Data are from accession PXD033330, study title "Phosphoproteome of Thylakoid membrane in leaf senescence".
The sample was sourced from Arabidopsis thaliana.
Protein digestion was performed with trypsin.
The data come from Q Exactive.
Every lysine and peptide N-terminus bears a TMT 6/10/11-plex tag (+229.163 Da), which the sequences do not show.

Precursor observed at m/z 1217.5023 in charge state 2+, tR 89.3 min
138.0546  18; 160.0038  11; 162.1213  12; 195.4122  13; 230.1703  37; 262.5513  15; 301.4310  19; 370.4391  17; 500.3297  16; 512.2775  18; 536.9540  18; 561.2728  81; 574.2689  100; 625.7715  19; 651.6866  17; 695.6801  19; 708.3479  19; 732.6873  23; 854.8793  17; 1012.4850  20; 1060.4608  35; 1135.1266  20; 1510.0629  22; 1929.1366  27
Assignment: DTDFSAES(+79.97)PDLEEDGGGGGGGR (prob. 0.30) or DTDFS(+79.97)AESPDLEEDGGGGGGGR (prob. 0.25) or something else (prob. 0.45)
Too few site-determining ions to place the modification firmly.
Precursor neutral mass: 2432.990 Da
Explained peaks under the best match: 230.17 = whole tag; 561.27 = b3; 574.27 = y8; 708.35 = b4; 1060.46 = y12